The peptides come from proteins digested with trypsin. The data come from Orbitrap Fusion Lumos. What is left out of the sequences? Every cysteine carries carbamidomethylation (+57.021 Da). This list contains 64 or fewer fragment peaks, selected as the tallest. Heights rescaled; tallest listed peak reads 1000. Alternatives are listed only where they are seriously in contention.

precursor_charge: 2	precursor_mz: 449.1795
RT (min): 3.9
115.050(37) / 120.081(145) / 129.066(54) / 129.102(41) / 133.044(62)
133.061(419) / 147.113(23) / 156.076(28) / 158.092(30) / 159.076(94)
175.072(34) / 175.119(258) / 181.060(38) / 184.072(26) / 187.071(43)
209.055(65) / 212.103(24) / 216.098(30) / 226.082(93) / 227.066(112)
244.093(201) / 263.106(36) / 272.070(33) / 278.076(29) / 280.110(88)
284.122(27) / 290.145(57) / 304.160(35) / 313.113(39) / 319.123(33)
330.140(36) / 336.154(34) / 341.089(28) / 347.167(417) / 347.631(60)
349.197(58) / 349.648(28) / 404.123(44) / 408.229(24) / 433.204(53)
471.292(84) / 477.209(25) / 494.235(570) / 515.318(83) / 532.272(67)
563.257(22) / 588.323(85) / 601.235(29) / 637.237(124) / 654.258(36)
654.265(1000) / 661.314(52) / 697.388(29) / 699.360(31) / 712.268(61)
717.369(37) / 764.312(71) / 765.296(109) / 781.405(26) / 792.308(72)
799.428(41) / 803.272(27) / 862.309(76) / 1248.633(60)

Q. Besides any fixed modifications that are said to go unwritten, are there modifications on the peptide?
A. No reportable modification.

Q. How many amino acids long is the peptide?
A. Its length is 7 residues.

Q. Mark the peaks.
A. immonium F 120.081, immonium C(cam) 133.044, y1-17 158.092, y1 175.119, a2 216.098, b2-18 226.082, b2-17 227.066, b2 244.093, y2 290.145, y5-17(2+) 319.123, y3-17 330.140, y3 347.167, b3 404.123, y4-17 477.209, y4 494.235, y5-17 637.237, y5 654.265, y6-18 764.312, y6-17 765.296

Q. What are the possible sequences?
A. DQCFGDR
Probability correct: 99%

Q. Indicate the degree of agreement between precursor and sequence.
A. Error -0.2 ppm vs. calculated m/z 449.1796.

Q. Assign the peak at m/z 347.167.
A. What appears at m/z 347.167 is y3, namely the last 3 residues (GDR), charge 1+.

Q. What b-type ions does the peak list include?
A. b2 and b3.